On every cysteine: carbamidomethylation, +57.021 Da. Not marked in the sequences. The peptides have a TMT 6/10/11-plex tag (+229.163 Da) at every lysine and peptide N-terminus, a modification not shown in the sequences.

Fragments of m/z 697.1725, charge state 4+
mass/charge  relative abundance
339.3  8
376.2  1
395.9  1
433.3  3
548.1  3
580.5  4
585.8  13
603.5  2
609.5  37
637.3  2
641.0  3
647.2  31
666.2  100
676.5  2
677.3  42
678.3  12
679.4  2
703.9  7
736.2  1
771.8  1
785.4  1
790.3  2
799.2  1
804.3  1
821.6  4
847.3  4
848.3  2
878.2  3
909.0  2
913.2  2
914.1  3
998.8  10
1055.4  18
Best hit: KLPGEVTETEVIALGLPFGK
Estimated confidence: high, 99%
Calculated mass: 2784.6610 Da | Intensity explained: 33% | Bond coverage: 7 of 19 | Protein match: Polypyrimidine tract-binding protein 2 (Ptbp2, Q91Z31) | Position in protein: 65-84 | Order not fixed by the main ion series: K1-V11, A13-L14, G19-K20
Peak assignments: 677.3: y4 | 1055.4: b16^2 | 678.3: y4 isotope | 998.8: b15^2 | 339.3: y4^2 | 821.6: b11^2 | 847.3: y6 | 580.5: y3 | 878.2: b12^2 | 433.3: y2 | 848.3: y6 isotope

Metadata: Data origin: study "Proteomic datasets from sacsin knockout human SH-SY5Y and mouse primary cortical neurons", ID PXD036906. Source species: Mus musculus. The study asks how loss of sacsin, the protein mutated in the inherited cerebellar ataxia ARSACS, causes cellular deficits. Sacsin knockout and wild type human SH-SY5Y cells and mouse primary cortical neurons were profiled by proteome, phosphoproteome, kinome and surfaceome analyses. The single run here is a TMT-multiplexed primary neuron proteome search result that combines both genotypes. Proteolysis was carried out with trypsin. These are CID spectra. Fragment tolerance: 0.5 m/z.